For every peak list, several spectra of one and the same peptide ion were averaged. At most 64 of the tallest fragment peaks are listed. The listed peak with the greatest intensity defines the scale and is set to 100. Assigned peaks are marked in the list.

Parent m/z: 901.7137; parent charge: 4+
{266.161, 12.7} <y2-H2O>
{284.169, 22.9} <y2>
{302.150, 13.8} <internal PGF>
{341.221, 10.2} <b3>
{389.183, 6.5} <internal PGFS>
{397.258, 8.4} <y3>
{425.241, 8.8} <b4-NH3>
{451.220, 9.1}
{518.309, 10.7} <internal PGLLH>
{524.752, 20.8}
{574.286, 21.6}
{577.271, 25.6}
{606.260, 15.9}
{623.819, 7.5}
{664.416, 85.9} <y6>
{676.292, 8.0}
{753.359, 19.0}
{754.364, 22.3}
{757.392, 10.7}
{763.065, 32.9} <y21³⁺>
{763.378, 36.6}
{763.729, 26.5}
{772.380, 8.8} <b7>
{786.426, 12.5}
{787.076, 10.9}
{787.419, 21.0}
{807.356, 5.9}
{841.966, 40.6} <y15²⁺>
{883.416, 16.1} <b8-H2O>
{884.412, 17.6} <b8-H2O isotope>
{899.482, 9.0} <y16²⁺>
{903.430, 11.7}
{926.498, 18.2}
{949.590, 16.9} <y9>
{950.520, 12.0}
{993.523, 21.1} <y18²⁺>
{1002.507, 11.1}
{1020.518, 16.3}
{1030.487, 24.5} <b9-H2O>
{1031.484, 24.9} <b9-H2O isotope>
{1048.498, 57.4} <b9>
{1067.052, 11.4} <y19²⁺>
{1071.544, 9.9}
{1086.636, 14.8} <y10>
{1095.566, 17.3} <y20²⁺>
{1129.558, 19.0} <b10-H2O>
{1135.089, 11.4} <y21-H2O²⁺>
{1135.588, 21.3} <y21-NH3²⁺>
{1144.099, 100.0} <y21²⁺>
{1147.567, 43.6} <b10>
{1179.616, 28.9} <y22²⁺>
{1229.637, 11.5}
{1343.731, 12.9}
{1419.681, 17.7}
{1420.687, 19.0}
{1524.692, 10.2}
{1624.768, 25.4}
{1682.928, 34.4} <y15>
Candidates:
  QVLTSQDEFVVAPGFSTDPLEEQHSVVPGLLHK (prob. 99%)
Elemental formula: C162H251N41O52
Theoretical neutral mass: 3602.8257 Da
Bonds covered: 16 of 32

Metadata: The sample was sourced from Escherichia coli. These are HCD spectra.